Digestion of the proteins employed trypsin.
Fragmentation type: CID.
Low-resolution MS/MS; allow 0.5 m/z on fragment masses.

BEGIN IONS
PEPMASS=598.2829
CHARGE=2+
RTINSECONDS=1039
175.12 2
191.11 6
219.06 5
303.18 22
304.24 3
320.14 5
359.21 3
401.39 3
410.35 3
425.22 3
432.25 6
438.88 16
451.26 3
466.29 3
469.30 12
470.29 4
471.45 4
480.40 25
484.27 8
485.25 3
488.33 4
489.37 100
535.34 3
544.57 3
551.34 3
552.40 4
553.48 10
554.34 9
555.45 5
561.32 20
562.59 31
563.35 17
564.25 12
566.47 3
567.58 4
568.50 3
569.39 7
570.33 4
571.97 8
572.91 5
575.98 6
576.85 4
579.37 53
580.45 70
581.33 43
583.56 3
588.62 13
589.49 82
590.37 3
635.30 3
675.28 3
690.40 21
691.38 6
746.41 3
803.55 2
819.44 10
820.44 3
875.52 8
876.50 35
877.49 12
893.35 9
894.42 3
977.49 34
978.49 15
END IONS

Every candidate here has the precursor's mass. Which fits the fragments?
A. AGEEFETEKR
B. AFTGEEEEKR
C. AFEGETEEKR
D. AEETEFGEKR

B. The b and y ion matches total 6 for A, 16 for B, 10 for C and 6 for D.

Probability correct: 0.99
Assignments: y1 = 175.12; y2 = 303.18; y3 = 432.25; y4 = 561.32; y5 = 690.40; y6 = 819.44; y6++ = 410.35; y7 = 876.50; y7++ = 438.88; y8 = 977.49; y8++ = 489.37; y9++ = 562.59; b2 = 219.06; b3 = 320.14; b6 = 635.30; b8 = 893.35; y8-H2O++ = 480.40; b4-H2O = 359.21; b5-H2O = 488.33; b7-H2O = 746.41; a2 = 191.11; p-H2O++ = 589.49; y5 isotope = 691.38; y6 isotope = 820.44; y7 isotope = 877.49; b8 isotope = 894.42; y8 isotope = 978.49